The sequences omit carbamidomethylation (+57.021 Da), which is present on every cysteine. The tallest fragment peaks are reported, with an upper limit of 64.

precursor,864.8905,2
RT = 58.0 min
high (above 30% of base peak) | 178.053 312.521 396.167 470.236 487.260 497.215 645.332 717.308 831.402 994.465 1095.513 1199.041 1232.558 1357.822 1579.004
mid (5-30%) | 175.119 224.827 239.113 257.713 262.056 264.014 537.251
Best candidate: [-17.0265]-QFHTHTYADGTPQSR (confidence 99%)
PTMs: cyclisation to pyroglutamate on the N-terminus; Formula: C75H105N23O25; Error: +0.7 ppm; Explained intensity: 67%; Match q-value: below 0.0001; Species: Leishmania tarentolae; Observed mass: 1727.766 Da; Residues whose order the peaks leave open: Q1-H3, A8-D9, G10-T11, P12-S14
Annotated peaks: 175.119 is y1+; 239.113 is HT internal; 396.167 is b3+; 470.236 is y4-NH3+; 487.260 is y4+; 497.215 is b4+; 645.332 is y6+; 717.308 is b6-H2O+; 831.402 is y8+; 994.465 is y9+; 1095.513 is y10+; 1232.558 is y11+

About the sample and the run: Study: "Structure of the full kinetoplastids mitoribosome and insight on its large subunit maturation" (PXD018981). Species listed for the study: Leishmania tarentolae and Trypanosoma cruzi cruzi. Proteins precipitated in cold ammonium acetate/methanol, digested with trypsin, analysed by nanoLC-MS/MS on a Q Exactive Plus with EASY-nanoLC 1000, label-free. The proteins were cleaved with trypsin. Which fragmentation method? HCD.